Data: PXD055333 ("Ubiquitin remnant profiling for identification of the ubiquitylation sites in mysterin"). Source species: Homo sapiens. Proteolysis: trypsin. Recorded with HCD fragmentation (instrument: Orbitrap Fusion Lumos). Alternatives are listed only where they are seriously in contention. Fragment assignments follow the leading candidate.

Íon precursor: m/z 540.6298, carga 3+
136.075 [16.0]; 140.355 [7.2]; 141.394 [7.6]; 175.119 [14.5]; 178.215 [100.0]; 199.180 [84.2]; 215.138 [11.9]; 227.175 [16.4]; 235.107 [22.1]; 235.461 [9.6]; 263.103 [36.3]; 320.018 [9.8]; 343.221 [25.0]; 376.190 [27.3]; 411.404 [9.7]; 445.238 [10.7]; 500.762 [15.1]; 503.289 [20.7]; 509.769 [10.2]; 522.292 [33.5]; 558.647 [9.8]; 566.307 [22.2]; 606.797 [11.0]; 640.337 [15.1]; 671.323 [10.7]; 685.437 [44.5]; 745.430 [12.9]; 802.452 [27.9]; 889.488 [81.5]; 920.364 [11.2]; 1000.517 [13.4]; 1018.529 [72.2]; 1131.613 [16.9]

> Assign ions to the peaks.
y1 +R (175.12) | y4 +TNL (503.29) | y5 +K[GG] (745.43) | y6 +G (802.45) | y7 +S (889.49) | y7(2+) (445.24) | y8 +E (1018.53) | y8(2+) (509.77) | y9 +L (1131.61) | y9(2+) (566.31) | b2 +LI (227.18) | y8-H2O (1000.52) | y8-H2O(2+) (500.76) | a2 (199.18) | int DF-CO (235.11) | int DF (263.10)

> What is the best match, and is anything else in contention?
LIDFLESGK[GG]TNLR
Assignment confidence: firm